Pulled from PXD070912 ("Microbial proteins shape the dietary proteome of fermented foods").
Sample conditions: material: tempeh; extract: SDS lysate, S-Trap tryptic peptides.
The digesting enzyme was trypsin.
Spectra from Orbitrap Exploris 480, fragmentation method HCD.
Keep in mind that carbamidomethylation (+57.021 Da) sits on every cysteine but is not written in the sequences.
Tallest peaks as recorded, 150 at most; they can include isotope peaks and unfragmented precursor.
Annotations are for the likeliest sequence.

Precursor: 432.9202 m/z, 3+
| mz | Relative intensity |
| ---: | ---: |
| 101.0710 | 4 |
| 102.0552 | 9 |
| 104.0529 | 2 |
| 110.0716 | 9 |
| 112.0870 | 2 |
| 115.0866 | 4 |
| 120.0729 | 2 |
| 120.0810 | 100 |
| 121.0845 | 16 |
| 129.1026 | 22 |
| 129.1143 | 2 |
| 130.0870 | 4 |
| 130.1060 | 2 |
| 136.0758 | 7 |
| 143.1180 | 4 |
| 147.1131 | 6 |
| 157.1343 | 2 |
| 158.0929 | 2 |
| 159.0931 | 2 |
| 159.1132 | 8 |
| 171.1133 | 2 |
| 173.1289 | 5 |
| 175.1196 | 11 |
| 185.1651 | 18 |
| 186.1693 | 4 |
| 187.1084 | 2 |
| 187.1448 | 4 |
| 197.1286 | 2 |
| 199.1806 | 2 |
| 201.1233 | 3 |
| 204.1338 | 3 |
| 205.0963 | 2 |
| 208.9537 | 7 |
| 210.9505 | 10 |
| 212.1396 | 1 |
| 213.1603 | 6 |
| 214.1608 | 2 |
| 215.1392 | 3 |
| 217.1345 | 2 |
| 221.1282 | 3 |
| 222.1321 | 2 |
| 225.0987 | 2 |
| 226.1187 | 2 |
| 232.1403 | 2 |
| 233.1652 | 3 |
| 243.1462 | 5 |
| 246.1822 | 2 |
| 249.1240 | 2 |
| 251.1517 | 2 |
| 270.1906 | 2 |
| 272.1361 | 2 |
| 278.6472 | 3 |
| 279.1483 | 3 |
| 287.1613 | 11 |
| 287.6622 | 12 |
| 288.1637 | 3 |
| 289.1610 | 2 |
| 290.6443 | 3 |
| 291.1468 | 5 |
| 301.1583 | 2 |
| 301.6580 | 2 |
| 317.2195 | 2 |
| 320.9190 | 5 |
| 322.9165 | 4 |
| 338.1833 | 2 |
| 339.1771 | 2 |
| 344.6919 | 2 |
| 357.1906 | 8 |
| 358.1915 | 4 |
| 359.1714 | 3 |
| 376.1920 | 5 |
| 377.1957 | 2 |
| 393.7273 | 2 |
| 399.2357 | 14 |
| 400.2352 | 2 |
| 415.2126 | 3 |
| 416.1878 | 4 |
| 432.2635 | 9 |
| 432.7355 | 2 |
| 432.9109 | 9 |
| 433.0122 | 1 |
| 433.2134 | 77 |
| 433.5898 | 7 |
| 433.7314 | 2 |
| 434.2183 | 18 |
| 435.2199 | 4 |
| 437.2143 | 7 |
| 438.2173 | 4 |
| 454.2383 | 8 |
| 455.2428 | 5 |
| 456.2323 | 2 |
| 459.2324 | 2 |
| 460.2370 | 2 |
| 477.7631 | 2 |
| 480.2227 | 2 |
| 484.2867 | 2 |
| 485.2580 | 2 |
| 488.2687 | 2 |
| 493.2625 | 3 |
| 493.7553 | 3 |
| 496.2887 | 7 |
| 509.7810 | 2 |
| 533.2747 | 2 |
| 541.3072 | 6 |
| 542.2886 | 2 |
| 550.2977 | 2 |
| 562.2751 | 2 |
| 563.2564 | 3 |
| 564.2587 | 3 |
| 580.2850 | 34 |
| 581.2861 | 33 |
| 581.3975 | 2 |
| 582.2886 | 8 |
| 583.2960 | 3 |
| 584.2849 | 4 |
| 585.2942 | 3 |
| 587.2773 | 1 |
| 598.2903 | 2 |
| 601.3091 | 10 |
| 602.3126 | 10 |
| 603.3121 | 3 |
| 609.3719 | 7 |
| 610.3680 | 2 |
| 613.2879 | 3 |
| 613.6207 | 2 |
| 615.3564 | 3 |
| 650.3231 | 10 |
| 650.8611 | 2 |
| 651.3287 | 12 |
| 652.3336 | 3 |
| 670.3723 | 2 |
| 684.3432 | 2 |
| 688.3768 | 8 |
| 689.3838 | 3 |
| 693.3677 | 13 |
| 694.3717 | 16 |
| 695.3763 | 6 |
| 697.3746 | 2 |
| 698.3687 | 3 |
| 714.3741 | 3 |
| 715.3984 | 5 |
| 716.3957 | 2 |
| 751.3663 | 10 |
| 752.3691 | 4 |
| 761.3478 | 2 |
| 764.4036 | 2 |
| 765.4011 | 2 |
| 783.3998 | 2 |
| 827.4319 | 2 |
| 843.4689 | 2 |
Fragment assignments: y1 +K (147.1131) | y2 +G (204.1338) | y3 +L (317.2195) | y3²⁺ (159.1132) | y5 +SH (541.3072) | y6 +F (688.3768) | y6²⁺ (344.6919) | b2 +RL (270.1906) | b3 +E (399.2357) | b4 +P (496.2887) | b5 +L (609.3719) | b7 +FS (843.4689) | y1-H2O (129.1026) | y1-NH3 (130.0870) | y2-NH3 (187.1084) | y6-H2O (670.3723) | a1 (129.1143) | int(SHL) (338.1833) | E immonium (102.0552) | H immonium (110.0716) | R-NH3 immonium (112.0870) | F immonium (120.0810) | F immonium iso1 (121.0845) | y1-H2O iso1 (130.1060) | b3 iso1 (400.2352) | y6 iso1 (689.3838)
Proposed peptide: RLEPLFSHLGK
Match confidence: 99%
Modified residues: none
Formula: C60H97N17O15
Calculated mass: 1295.7350 Da
Precursor error: +2.9 ppm
Cleavages seen: 9 of 10
Order not fixed by the main ion series: R1-L2
Apparently also in the isolation window: NKNPFLFGSNR (3+), giving y1 (175.1196) | b2 (243.1462) | y2 (289.1610) | b3 (357.1906) | y3 (376.1920) | y4 (433.2134) | b4 (454.2383) | y5 (580.2850) | b5 (601.3091) | y6 (693.3677)